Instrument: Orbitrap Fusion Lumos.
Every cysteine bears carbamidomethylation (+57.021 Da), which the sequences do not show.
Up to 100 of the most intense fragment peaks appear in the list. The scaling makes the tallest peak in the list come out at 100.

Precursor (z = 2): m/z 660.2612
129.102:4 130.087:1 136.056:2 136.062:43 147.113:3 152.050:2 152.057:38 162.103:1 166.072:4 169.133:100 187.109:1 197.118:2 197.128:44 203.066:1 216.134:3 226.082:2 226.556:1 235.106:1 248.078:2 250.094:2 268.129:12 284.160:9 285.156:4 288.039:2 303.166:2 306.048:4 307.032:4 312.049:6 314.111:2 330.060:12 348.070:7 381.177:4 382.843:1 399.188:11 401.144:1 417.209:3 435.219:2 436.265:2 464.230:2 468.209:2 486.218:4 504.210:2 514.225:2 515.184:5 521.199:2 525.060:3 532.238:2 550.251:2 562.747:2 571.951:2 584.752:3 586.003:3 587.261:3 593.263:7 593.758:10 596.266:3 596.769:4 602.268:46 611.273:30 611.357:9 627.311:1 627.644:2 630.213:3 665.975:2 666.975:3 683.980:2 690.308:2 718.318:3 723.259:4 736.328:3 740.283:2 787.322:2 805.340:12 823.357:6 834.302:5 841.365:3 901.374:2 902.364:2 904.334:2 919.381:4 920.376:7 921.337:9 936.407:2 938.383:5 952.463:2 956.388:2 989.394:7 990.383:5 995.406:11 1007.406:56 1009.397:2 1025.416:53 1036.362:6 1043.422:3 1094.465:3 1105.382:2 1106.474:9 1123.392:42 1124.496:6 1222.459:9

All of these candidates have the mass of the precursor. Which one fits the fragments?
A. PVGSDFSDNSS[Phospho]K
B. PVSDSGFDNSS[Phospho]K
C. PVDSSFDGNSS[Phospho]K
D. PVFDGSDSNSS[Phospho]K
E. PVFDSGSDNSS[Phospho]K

Pick B, PVSDSGFDNSS[Phospho]K.

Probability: 95%
Alternatives: PVSDSGFDNS[Phospho]SK (5%)
Fragment annotation, assuming the first:
- 147.11: y(1)
- 314.11: y(2)
- 401.14: y(3)
- 515.18: y(4)
- 630.21: y(5)
- 834.30: y(7)
- 921.34: y(8)
- 1036.36: y(9)
- 1123.39: y(10)
- 1222.46: y(11)
- 197.13: b(2)
- 284.16: b(3)
- 399.19: b(4)
- 486.22: b(5)
- 690.31: b(7)
- 805.34: b(8)
- 919.38: b(9)
- 129.10: y(1)-H2O
- 130.09: y(1)-NH3
- 216.13: y(2)-H3PO4
- 303.17: y(3)-H3PO4
- 417.21: y(4)-H3PO4
- 532.24: y(5)-H3PO4
- 736.33: y(7)-H3PO4
- 823.36: y(8)-H3PO4
- 938.38: y(9)-H3PO4
- 1025.42: y(10)-H3PO4
- 1105.38: y(10)-H2O
- 1124.50: y(11)-H3PO4
- 562.75: y(11)-H3PO4^2
- 381.18: b(4)-H2O
- 468.21: b(5)-H2O
- 787.32: b(8)-H2O
- 901.37: b(9)-H2O
- 989.39: b(10)-NH3
- 169.13: a(2)
- 611.27: parent-H3PO4^2
- 187.11: int. VS
- 203.07: int. SD
- 902.36: b(9)-H2O iso1
- 990.38: b(10)-NH3 iso1